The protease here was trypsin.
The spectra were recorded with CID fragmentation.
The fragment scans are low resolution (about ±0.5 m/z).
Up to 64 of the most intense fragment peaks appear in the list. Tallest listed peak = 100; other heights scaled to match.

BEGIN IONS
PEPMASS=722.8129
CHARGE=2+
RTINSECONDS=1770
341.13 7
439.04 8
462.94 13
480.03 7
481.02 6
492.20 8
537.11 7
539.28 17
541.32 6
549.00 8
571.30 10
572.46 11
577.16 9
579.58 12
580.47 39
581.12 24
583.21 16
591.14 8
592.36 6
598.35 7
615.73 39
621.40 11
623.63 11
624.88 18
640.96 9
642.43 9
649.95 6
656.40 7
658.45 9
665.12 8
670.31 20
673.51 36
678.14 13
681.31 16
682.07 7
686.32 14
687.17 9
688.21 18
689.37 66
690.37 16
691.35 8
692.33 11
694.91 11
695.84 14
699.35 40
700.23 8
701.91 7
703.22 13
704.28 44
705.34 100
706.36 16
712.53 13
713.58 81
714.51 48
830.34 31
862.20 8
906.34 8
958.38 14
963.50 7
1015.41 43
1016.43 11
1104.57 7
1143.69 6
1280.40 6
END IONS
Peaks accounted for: 713.58 precursor-H2O++; 1015.41 y9; 699.35 y6; 615.73 y11++; 673.51 y12++; 830.34 y7; 539.28 y5; 681.31 y6-H2O; 958.38 y8; 1016.43 y9 iso1; 572.46 y10++; 906.34 b8; 700.23 y6 iso1; 963.50 b9; 341.13 y6-H2O++; 598.35 b6-NH3; 1280.40 b12-H2O
Proposed peptide: VDSQGQMC(+57.02)GSTFK
Match confidence: 99%
Lower-ranked matches: nothing close
Chemical formula: C58H93N17O22S2 | Calculated mass: 1443.6122 Da | Mass error: -0.7 ppm | Share of listed intensity explained: 34% | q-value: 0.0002 | Measured neutral mass: 1443.611 Da | Order not fixed by the main ion series: S10-K13